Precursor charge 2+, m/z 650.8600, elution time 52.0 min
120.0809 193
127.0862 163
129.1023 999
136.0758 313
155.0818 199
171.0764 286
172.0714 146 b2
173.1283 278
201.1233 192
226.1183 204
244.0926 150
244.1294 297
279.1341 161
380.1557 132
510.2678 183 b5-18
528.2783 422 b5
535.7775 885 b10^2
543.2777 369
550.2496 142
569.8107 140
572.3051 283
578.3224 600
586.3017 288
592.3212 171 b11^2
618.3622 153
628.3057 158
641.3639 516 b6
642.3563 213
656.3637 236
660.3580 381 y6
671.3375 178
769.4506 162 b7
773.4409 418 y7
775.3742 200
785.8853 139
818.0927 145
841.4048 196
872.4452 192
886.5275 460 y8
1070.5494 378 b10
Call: GNDKLIKEGDIV (confident)
Mods: none | Elemental formula: C56H97N15O20 | Mass error: +1.5 ppm | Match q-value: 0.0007 | Source protein: ATP synthase F(1) complex subunit alpha, mitochondrial (ATP5F1A, P25705) | Residues: 120-131 | Protein's organism: Homo sapiens | Order taken from the database: G1-N2, D3-K4, E8-D10

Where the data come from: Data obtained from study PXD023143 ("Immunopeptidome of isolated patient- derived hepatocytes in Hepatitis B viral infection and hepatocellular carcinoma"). Organism(s): Homo sapiens. Conditions of this sample: extract: HLA-I bound peptides (immunoprecipitation). The samples were not digested with a protease. Recorded with HCD fragmentation (instrument: Orbitrap Fusion Lumos).